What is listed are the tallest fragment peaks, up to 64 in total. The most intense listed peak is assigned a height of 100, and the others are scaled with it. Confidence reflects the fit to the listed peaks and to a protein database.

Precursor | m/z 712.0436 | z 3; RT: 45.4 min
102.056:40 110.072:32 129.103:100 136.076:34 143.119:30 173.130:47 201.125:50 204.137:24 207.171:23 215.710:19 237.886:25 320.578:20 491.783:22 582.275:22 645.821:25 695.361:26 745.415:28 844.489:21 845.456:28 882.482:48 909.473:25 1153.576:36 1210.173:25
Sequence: RPEPNVSEIMHVIGELEGK
Confidence: possible
Interpreted peaks: [(204.137, "y2"), (745.415, "y7"), (844.489, "y8"), (1153.576, "b10"), (645.821, "b11^2+"), (695.361, "b12^2+"), (129.103, "y1-18"), (102.056, "imm(E)"), (110.072, "imm(H)")]

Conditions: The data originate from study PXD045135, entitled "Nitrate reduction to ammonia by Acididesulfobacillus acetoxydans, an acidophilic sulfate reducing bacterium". The biological source of the sample is Acididesulfobacillus acetoxydans. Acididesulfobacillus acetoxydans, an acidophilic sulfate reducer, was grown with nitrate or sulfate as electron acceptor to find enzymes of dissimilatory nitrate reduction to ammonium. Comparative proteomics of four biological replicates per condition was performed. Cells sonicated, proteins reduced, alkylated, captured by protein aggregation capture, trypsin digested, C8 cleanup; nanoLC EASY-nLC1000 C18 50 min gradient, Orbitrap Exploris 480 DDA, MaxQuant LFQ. Experimental condition: strain: DSM 29876; material: cells; medium: anoxic basal medium with glycerol and yeast extract; time: mid-exponential phase; treatment: nitrate as electron acceptor (20 mM nitrate). Enzymatic digestion was performed using trypsin. Acquisition details: instrument Orbitrap Exploris 480, fragmentation HCD.